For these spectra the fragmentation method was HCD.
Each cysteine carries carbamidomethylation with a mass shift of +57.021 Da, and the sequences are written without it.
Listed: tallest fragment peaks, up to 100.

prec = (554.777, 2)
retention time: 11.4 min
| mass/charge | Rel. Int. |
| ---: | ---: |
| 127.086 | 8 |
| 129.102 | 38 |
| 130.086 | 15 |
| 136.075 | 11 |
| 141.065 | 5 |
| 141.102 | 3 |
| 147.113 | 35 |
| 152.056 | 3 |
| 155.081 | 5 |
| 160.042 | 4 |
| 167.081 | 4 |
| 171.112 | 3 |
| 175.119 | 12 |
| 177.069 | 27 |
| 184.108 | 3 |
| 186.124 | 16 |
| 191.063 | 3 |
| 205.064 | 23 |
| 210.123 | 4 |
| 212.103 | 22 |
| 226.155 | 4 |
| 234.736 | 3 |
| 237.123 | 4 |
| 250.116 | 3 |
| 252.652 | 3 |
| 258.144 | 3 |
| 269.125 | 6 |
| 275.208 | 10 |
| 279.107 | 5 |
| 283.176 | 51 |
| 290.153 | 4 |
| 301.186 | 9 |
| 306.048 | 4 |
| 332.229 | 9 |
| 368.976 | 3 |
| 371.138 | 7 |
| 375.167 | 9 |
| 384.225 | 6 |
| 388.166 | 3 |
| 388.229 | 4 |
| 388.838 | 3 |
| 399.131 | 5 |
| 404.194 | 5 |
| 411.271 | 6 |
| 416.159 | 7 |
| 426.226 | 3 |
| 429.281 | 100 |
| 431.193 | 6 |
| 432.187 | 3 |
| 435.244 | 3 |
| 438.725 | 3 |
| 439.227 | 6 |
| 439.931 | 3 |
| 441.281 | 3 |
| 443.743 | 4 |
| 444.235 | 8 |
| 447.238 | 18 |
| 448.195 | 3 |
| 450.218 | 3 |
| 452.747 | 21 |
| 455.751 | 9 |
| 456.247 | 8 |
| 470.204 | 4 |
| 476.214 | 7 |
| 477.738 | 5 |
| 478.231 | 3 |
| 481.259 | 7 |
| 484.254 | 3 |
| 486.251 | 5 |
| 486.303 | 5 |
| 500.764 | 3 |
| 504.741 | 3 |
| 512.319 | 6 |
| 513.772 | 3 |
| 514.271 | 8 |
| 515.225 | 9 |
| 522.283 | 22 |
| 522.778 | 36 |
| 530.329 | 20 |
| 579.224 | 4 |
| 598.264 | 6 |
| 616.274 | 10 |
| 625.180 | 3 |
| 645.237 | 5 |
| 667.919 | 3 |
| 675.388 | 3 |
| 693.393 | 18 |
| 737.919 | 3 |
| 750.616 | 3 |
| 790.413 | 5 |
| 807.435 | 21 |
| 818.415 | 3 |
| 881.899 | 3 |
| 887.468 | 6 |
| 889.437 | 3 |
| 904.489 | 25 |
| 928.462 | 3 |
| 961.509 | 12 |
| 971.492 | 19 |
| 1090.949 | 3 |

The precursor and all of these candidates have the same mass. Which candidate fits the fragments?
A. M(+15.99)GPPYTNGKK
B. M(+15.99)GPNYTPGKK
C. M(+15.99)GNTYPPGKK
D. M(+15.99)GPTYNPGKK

B, namely M(+15.99)GPNYTPGKK. Matched fragment ions of the b and y series: 9 for A, 14 for B, 9 for C and 10 for D.

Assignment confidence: high, 99%
Matched peaks: 429.281 = y4, 283.176 = int(PGK), 129.102 = y1-H2O, 522.778 = prec-CH4SO(2+), 147.113 = y1, 177.069 = a2, 904.489 = y8, 205.064 = b2, 212.103 = int(PN), 807.435 = y7, 452.747 = y8(2+), 530.329 = y5, 693.393 = y6, 186.124 = int(GK), 130.086 = y1-NH3, 961.509 = y9, 136.075 = immonium Y, 275.208 = y2, 616.274 = b6-CH4SO, 375.167 = int(PNY), 332.229 = y3, 515.225 = b5-CH4SO, 127.086 = int(GP-CO), 444.235 = y8-NH3(2+), 481.259 = y9(2+), 476.214 = int(PNYT), 416.159 = b4, 411.271 = y4-H2O, 512.319 = y5-H2O, 384.225 = int(TPGK), 887.468 = y8-NH3, 269.125 = int(GPN), 155.081 = int(GP), 399.131 = b4-NH3, 141.065 = b2-CH4SO, 790.413 = y7-NH3, 579.224 = b5, 443.743 = y8-H2O(2+), 184.108 = int(PN-CO), 675.388 = y6-H2O, 388.166 = a4, 432.187 = int(GPNY)